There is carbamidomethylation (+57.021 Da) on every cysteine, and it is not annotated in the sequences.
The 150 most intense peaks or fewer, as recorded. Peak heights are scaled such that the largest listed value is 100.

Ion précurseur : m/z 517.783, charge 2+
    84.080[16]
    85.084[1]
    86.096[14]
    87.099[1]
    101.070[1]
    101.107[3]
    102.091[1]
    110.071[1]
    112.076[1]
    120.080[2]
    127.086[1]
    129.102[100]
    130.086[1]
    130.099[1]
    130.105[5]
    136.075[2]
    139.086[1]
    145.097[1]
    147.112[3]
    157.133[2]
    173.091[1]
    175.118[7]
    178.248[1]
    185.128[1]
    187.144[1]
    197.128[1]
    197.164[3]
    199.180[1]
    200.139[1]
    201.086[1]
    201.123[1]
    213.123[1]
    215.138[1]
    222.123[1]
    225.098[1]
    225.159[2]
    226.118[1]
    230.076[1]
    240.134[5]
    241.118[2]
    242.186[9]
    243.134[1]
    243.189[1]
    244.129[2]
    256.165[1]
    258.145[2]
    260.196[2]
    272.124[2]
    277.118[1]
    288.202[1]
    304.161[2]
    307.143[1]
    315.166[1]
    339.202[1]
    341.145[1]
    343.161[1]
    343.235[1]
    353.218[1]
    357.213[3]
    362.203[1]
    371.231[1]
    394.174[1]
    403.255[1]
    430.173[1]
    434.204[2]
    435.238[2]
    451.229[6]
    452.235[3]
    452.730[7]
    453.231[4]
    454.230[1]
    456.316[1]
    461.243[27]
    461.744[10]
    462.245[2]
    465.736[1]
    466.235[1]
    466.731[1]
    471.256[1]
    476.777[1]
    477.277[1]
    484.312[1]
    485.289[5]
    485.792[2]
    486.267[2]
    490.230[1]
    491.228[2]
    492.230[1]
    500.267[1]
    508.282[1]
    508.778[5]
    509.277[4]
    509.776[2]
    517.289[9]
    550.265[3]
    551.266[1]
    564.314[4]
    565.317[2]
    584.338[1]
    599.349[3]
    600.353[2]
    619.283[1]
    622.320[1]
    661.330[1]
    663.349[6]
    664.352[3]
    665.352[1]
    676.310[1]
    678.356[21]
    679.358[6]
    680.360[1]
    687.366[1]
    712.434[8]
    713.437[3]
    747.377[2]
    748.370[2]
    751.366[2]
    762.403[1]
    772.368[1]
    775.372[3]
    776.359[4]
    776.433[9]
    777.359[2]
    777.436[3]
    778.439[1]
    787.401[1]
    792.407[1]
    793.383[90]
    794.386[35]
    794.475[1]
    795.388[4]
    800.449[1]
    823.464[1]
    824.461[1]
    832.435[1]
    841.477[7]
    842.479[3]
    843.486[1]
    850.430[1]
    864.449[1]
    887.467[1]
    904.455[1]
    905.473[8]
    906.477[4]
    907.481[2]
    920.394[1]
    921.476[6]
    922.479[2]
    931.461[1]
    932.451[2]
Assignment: LKN(deam)NIFER (high, 99%)
Modified residues: deamidation on N3 | Calculated monoisotopic mass: 1033.5556 Da | Bonds covered: 7 of 7 | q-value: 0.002 | Source protein: Uncharacterized protein (CUB97_09355, A0A2M8MBF3) | Residues: 133-140 | Measured neutral mass: 1033.551 Da | Order taken from the database: none
Peak labels: K-NH3 immonium = 84.08; K-NH3 immonium M+1 = 85.08; L/I immonium = 86.10; L/I immonium M+1 = 87.10; K immonium = 101.11; F immonium = 120.08; y1 = 175.12; b2-NH3 = 225.16; internal N(deam)N = 230.08; b2 = 242.19; b2 M+1 = 243.19; internal KN(deam) = 244.13; internal FE = 277.12; y2 = 304.16; b3-H2O = 339.20; internal N(deam)NI = 343.16; b3 = 357.21; y3-NH3 = 434.20; y3 = 451.23; y3 M+1 = 452.24; y7-NH3(2+) = 452.73; y7-NH3(2+) M+1 = 453.23; y7(2+) = 461.24; y7(2+) M+1 = 461.74; y7(2+) M+2 = 462.25; b4 = 471.26; internal N(deam)NIF = 490.23; precursor-H2O(2+) = 508.78; precursor-H2O(2+) M+1 = 509.28; precursor-H2O(2+) M+2 = 509.78; y4 = 564.31; y4 M+1 = 565.32; b5 = 584.34; y5-NH3 = 661.33; y5 = 678.36; y5 M+1 = 679.36; y5 M+2 = 680.36; y6-H2O = 775.37; y6-NH3 = 776.36; y6-NH3 M+1 = 777.36; y6 = 793.38; y6 M+1 = 794.39; y6 M+2 = 795.39; y7-NH3 = 904.46; y7 = 921.48; y7 M+1 = 922.48

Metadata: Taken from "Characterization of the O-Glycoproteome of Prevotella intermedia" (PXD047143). Species: Prevotella intermedia ATCC 25611 = DSM 20706. Sample details: strain: ATCC 25611. Enzymatic digestion was performed using trypsin. Instrument for these spectra: Orbitrap Fusion Lumos.